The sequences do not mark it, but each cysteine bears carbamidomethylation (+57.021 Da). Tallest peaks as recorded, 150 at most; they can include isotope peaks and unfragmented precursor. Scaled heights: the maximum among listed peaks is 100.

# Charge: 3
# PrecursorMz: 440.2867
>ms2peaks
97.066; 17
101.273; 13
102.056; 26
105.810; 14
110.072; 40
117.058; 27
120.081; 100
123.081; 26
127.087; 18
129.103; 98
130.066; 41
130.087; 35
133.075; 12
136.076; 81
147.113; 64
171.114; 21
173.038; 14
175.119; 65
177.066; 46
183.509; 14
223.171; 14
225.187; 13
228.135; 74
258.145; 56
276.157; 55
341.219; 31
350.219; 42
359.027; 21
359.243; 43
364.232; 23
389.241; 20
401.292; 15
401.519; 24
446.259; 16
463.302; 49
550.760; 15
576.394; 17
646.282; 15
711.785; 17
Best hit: VIHILIQLIEK - 99%
Elemental formula: C63H111N15O15
Calculated monoisotopic mass: 1317.8384 Da
Error: -0.1 ppm
Explained intensity: 38%
Backbone bonds with an ion: 6 of 10
Stretches of unproven order: V1-H3, I6-L8
Annotated peaks: Imm-E (102.056), Imm-H (110.072), y1-H2O (129.103), y1-NH3 (130.087), y1 (147.113), y2-H2O (258.145), y2 (276.157), b3 (350.219), y3 (389.241), b4 (463.302), b5 (576.394)

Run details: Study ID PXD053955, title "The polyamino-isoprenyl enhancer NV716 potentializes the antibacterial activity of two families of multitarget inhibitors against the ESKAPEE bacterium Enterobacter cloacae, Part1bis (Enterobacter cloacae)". The biological material was derived from Enterobacter cloacae. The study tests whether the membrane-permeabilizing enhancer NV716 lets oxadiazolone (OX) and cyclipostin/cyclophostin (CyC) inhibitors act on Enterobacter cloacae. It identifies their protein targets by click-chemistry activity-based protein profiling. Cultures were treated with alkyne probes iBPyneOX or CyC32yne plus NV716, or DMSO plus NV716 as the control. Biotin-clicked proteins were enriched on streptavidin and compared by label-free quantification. Recorded for this sample: strain: ATCC 23355; material: cell lysate; extract: streptavidin enrichment of click-labelled proteins. Peptides were generated by digestion with trypsin. The mass spectrometer was Q Exactive Plus. Fragment peaks have been charge-reduced to 1+ wherever their charge could be determined.